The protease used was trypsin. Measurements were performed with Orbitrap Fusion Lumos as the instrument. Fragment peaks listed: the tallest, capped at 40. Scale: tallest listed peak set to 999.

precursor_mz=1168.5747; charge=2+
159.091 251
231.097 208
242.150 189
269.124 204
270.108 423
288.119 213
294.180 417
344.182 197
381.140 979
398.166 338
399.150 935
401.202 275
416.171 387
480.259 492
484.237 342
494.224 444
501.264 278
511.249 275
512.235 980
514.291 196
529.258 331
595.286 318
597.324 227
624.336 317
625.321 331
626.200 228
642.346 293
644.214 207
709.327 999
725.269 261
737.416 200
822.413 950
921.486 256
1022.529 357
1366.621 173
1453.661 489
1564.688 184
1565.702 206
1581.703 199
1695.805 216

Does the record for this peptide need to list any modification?
No, none.

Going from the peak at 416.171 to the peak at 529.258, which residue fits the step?
gap=113.087; residue=leucine or isoleucine (L/I); residue mass=113.084

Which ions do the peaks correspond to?
159.091 [immonium W], 231.097 [internal TE], 242.150 [internal IQ], 269.124 [b3-H2O], 270.108 [b3-NH3], 288.119 [internal GTE], 294.180 [y2], 344.182 [internal TEL], 398.166 [b4-H2O], 399.150 [b4-NH3], 401.202 [internal GTEL], 416.171 [b4], 480.259 [y3], 501.264 [a5], 511.249 [b5-H2O], 512.235 [b5-NH3], 529.258 [b5], 595.286 [y4], 624.336 [b6-H2O], 625.321 [b6-NH3], 642.346 [b6], 709.327 [y5], 737.416 [b7-H2O], 822.413 [y6], 921.486 [y7], 1022.529 [y8], 1366.621 [y11], 1453.661 [y12], 1564.688 [y13-NH3], 1565.702 [y13-NH3 13C], 1581.703 [y13]

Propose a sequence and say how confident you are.
QGTELLIQSDNDTVINDWFK, probability 0.99